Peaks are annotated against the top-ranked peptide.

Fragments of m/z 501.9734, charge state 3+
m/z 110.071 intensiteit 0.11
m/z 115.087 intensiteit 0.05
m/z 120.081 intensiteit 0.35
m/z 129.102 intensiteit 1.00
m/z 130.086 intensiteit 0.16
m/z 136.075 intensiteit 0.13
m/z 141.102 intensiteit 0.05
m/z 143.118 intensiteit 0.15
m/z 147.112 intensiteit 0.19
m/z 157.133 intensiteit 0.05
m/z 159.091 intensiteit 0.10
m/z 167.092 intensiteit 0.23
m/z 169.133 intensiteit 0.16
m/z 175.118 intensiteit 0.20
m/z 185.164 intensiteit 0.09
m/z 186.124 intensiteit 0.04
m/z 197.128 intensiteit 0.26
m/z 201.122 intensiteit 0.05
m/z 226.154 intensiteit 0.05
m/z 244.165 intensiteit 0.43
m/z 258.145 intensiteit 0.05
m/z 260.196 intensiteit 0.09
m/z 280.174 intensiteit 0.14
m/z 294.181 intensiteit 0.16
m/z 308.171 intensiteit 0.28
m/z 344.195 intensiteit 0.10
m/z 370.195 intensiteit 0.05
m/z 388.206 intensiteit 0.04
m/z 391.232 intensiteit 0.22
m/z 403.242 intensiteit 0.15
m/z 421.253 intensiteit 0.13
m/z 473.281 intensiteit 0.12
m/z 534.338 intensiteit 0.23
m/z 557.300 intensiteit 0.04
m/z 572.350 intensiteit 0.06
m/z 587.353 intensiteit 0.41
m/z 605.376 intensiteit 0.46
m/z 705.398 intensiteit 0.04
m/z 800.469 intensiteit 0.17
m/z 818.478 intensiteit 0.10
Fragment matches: [(110.071, "imm H"), (120.081, "imm F"), (129.102, "y1-H2O"), (130.086, "y1-NH3"), (147.112, "y1"), (167.092, "a1"), (169.133, "internal-VP-CO"), (197.128, "internal-VP"), (226.154, "y2-H2O"), (244.165, "y2"), (280.174, "a2"), (294.181, "y5^2+"), (308.171, "b2"), (344.195, "internal-PVF"), (391.232, "y3"), (403.242, "b3-H2O"), (421.253, "b3"), (473.281, "y4-NH3"), (534.338, "b4"), (587.353, "y5"), (605.376, "b5"), (800.469, "y8"), (818.478, "b8")]
Peptide call: [+57.0215]-HILIAVGGVPVFPK
Posterior probability: 40%
Runners-up: H[+57.0215]ILIAVGGVPVFPK (prob. 35%)
Too few site-determining ions to place the modification firmly.
Neutral mass: 1502.898 Da

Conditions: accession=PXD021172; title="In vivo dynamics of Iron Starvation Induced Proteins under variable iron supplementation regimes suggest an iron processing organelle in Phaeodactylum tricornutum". The sample analysed here came from Phaeodactylum tricornutum. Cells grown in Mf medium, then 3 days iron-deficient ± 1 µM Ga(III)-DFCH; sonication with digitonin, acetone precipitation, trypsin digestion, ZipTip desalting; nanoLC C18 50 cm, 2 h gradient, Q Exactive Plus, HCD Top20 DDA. Conditions of this sample: material: cells. Proteolysis was carried out with trypsin. The mass spectrometer was Q Exactive Plus.